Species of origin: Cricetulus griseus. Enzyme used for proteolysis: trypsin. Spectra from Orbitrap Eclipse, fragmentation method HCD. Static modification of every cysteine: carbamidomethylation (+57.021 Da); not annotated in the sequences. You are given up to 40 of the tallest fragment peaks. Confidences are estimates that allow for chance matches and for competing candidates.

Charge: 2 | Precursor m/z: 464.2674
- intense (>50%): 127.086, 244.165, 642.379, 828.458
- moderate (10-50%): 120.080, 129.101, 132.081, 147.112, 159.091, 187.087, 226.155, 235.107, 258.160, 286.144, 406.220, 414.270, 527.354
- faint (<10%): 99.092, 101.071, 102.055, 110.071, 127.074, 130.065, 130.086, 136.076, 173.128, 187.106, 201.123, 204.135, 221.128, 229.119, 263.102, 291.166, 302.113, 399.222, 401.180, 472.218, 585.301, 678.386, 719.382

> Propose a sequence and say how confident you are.
* VWDLGLPK (confidence 0.99)

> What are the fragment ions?
129.101 (y1-H2O); 130.086 (y1-NH3); 147.112 (y1); 159.091 (immonium W); 201.123 (int DL-CO); 226.155 (y2-H2O); 229.119 (int DL); 244.165 (y2); 258.160 (a2); 302.113 (int WD); 399.222 (int DLGL); 401.180 (b3); 406.220 (y7-NH3²⁺); 414.270 (y4); 472.218 (int WDLG); 527.354 (y5); 642.379 (y6); 828.458 (y7)

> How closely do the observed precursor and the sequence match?
Computed m/z 464.2686, giving -2.5 ppm error.

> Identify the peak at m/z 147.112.
m/z 147.112 = y1; the last residue (K), charge 1+.

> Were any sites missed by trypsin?
Missed cleavages: none.